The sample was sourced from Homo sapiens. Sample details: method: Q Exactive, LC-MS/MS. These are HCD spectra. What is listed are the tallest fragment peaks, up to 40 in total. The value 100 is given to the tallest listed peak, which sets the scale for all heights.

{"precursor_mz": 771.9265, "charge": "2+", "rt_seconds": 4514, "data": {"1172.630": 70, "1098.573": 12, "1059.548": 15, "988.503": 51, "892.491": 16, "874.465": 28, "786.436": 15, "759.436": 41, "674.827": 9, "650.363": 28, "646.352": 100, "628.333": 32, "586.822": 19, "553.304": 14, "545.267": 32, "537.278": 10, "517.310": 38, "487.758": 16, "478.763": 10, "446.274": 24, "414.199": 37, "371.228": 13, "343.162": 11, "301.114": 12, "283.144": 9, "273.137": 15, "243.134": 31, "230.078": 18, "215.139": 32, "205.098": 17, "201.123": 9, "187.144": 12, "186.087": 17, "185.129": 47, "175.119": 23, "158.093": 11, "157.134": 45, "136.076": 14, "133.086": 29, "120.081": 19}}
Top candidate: (ac)-ISKLANDIEATAVR - 0.98
Formula: C66H115N19O23
Calculated monoisotopic mass: 1541.8413 Da
Error: -1.9 ppm
Backbone bonds with an ion: 10 of 13
Protein: GDH/6PGL endoplasmic bifunctional protein (H6PD, O95479)
Taxon: Homo sapiens
Residues whose order the peaks leave open: I1-S2, T11-V13
Fragment matches: [(175.119, "y1"), (446.274, "y4"), (517.310, "y5"), (646.352, "y6"), (759.436, "y7"), (874.465, "y8"), (988.503, "y9"), (1059.548, "y10"), (1172.630, "y11"), (586.822, "y11^2"), (243.134, "b2"), (371.228, "b3"), (158.093, "y1-NH3"), (215.139, "a2"), (157.134, "internal-LA-CO"), (185.129, "internal-LA"), (186.087, "internal-AN"), (230.078, "internal-ND"), (301.114, "internal-AND"), (343.162, "internal-NDI"), (414.199, "internal-LAND")]